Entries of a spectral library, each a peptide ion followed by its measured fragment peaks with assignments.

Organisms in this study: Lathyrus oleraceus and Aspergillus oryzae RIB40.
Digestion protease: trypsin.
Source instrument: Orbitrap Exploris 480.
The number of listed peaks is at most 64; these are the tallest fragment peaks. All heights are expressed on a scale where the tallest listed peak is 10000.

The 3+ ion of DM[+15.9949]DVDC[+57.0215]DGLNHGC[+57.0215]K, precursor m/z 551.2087
120.0816;1366,127.1478;1525,129.1024;2104 <y1-18>,133.0434;3936 <imm(C(cam))>,134.0455;5669,171.0769;3525,175.1198;1409,182.0447;10000,182.7868;1619,187.1083;5449,
199.0718;4885 <b2-64>,215.1030;2491,221.0782;6704,237.0506;1986,239.0949;1841,246.0441;2810,263.0686;2937 <b2>,314.1002;1467 <b3-64>,330.6601;2617,364.1669;2142 <y3>,
378.0983;2747 <b3>,501.2227;2108 <y4>,529.8841;3237,530.7181;2546 <y9^2+>,542.2004;1885,579.7250;1808 <y10-17^2+>,580.7380;1664,588.2319;6694 <y10^2+>,591.2933;2122,615.2669;2576 <y5>,
637.7693;2245 <y11^2+>,695.2963;3242,785.3719;2932 <y7>,880.3595;2094,900.3936;2262 <y8>,947.4502;2010,1175.4596;1833 <y10>
Conf.: firm, 99%

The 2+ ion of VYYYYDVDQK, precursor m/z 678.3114
120.0807;923,122.0228;575,127.0403;562,129.1028;812 <y1-18>,136.0757;10000 <imm(Y)>,136.0880;938,147.1135;928 <y1>,185.1656;752,212.1035;1440,218.7193;604,
234.1447;1452,235.1437;7284 <a2>,258.1456;782 <y2-17>,263.1393;2942 <b2>,275.1708;1350 <y2>,299.1393;1588 <int(YY-28)>,317.0237;657,327.1364;611 <int(YY)>,335.1925;2626,344.2028;700,
390.1951;1101 <y3>,448.2798;577,449.2809;622,489.2708;1188 <y4>,504.2815;764,505.2809;793,520.3188;824,526.6280;540,585.6602;1897,604.2919;1236 <y5>,
605.2289;658 <int(YYYD)>,660.3779;2330,670.1913;615,764.4442;620,767.3636;2843 <y6>,930.4185;3004 <y7>,1093.4861;3624 <y8>,1144.5569;1484,1256.5830;688
Conf.: firm, 99%

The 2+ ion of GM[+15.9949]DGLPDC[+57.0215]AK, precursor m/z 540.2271
120.0811;2169,124.0396;4526,126.0552;611,127.0394;471,129.1024;1370 <y1-18>,130.0504;419,130.0863;1047 <y1-17>,133.0437;476 <imm(C(cam))>,134.0454;400,136.0763;721,
140.0713;508,141.0654;1094 <b2-64>,147.1134;1338 <y1>,148.0756;508,152.0575;442,175.1194;393,187.1085;675,188.0380;2098,205.0643;1708 <b2>,213.0874;418,
213.1228;1689,219.1498;2018,229.1184;573,246.1275;453,247.1438;408,251.0692;1637,253.0717;1067,256.0937;720 <b3-64>,273.1244;414,278.1036;992,
287.1397;652,288.1416;1398,290.1478;1025,296.0883;496,301.0597;414,310.1369;397,310.1769;2952,320.0916;1074 <b3>,353.1476;385,373.1206;641 <int(PDC[+57.0215])>,
377.1167;368 <b4>,378.1820;1733 <y3>,379.1788;456,408.1954;388,416.2050;579,416.7048;3167,419.0359;404,426.1974;939 <b5-64>,441.2288;461,444.1571;609 <int(PDC[+57.0215]A)>,
462.2018;1088,493.2090;488 <y4>,508.2329;1426 <prec-64^2+>,512.3004;383,522.2264;467,531.2152;388,590.2609;10000 <y5>,677.3282;417,703.3490;836 <y6>,760.3672;2061 <y7>,
831.3937;955,832.4048;2583,875.3940;3794 <y8>,965.4363;375
Conf.: firm, 99%

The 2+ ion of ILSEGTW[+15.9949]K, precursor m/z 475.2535
120.0809;1043,129.0661;425,129.1024;847 <y1-18>,130.0502;248,130.0862;628 <y1-17>,132.1021;1108,136.0760;1923,147.0765;486,147.1132;743 <y1>,156.0775;298,
175.0872;964,183.0882;633,183.1137;412,187.1086;336,189.0877;280,199.0717;251,199.1806;6562 <a2>,201.1234;2220,204.1348;443,207.1132;1213,
215.1030;344,217.0817;414,223.1080;249,227.0670;284,227.1754;1599 <b2>,229.1185;3284,231.0611;1328,231.1713;305,235.1084;281,245.0765;1078,
247.1288;4971,251.0680;927,280.1292;560,298.1400;2549,312.1295;814,316.1500;915,326.1343;1121,331.1765;663 <y2-18>,332.1642;386 <y2-17>,344.1454;3201,
349.1890;1179 <y2>,357.1415;425,361.1899;233,362.1560;3022,375.1501;250 <int(SEGT)>,376.1545;476,411.2260;384,429.2361;375,431.1456;462,450.2352;345 <y3>,
457.2383;478,489.2460;388 <y4-18>,507.2570;1533 <y4>,559.2117;536,568.2734;526,618.2889;256 <y5-18>,636.2994;720 <y5>,705.3226;977 <y6-18>,715.3412;991,723.3328;10000 <y6>,
732.3865;244,733.3136;376,818.4050;939 <y7-18>,836.4162;3728 <y7>
Conf.: good, 90%